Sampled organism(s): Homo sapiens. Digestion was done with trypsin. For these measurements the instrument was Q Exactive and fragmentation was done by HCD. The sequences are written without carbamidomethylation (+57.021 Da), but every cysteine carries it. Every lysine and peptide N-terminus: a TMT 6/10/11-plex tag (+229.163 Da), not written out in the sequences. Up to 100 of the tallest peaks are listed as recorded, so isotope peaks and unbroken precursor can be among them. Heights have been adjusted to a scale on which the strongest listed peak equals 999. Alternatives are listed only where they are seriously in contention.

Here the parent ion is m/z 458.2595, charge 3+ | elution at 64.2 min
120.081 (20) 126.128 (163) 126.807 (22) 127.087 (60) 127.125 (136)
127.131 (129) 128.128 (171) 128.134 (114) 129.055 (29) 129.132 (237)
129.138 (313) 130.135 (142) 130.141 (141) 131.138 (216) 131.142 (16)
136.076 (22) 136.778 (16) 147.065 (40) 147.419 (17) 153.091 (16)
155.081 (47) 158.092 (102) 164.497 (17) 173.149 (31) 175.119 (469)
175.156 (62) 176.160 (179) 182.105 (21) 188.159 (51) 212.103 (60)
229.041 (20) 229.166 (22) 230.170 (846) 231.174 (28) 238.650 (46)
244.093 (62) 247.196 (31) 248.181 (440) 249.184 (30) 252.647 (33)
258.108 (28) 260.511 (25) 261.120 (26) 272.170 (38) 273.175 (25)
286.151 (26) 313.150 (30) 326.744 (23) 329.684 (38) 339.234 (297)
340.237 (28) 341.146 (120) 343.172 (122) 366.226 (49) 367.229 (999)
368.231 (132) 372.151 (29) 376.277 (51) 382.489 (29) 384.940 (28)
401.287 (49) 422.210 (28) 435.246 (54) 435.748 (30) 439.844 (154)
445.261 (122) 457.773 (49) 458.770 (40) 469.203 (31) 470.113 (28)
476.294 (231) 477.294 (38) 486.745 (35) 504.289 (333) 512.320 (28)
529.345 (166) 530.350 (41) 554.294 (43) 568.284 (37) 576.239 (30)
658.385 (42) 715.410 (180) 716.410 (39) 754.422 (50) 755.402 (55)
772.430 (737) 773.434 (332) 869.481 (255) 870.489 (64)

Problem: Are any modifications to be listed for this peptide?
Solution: No, nothing to report.

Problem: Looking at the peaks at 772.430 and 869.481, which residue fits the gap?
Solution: Taking the difference yields 97.051, in agreement with proline (P), residue mass 97.053.

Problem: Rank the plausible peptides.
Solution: HHPGGEQLLR, probability 99%

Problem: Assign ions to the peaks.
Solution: 175.119 = y1 +R | 401.287 = y3 +LL | 529.345 = y4 +Q | 658.385 = y5 +E | 715.410 = y6 +G | 772.430 = y7 +G | 869.481 = y8 +P | 435.246 = y8^2+ | 367.229 = b1 +H | 504.289 = b2 +H | 252.647 = b2^2+ | 329.684 = b4^2+ +PG | 486.745 = b7^2+ +GEQ | 158.092 = y1-NH3 | 512.320 = y4-NH3 | 754.422 = y7-H2O | 755.402 = y7-NH3 | 339.234 = a1 | 476.294 = a2 | 127.087 = internal-PG-CO | 155.081 = internal-PG | 212.103 = internal-PGG | 244.093 = internal-GGE | 258.108 = internal-EQ | 341.146 = internal-PGGE | 372.151 = internal-GGEQ | 469.203 = internal-PGGEQ | 230.170 = tag ion | 126.128 = reporter ion | 127.125 = reporter ion | 127.131 = reporter ion | 128.128 = reporter ion | 128.134 = reporter ion | 129.132 = reporter ion | 129.138 = reporter ion | 130.135 = reporter ion | 130.141 = reporter ion | 131.138 = reporter ion | 131.142 = reporter ion | 231.174 = tag ion 13C | 340.237 = a1 13C | 368.231 = b1 13C | 435.748 = y8^2+ 13C | 477.294 = a2 13C | 530.350 = y4 13C | 716.410 = y6 13C | 773.434 = y7 13C | 870.489 = y8 13C